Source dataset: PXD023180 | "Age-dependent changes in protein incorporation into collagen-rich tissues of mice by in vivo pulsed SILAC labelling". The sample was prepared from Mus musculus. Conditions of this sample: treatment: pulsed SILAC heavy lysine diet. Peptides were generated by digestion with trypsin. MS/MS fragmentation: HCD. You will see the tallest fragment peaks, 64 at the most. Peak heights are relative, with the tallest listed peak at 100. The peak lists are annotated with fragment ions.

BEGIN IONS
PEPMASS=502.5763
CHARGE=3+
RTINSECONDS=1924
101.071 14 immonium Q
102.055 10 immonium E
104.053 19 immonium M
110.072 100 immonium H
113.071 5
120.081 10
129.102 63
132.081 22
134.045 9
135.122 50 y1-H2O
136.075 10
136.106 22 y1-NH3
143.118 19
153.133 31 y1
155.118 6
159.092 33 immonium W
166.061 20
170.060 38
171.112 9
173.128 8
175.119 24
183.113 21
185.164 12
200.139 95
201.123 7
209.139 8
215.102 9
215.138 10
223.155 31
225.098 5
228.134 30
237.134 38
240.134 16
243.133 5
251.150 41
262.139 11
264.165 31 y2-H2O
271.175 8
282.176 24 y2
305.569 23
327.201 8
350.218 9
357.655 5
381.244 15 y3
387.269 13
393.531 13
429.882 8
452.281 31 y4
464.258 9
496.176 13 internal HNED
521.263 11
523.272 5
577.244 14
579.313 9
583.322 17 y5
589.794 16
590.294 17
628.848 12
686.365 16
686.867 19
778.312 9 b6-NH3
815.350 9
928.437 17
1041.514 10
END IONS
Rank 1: WLHNEDQMAVEK(+6)
Match confidence: probable, 90%
Other contenders: none close
Modified residues: a heavy SILAC label on K12; Monoisotopic mass: 1504.7076 Da; Share of listed intensity explained: 33%; Bond coverage: 5 of 11; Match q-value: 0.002; Protein: Transaldolase (Taldo1, Q93092); Organism: Mus musculus; Neutral mass: 1504.707 Da; Residues whose order the peaks leave open: W1-Q7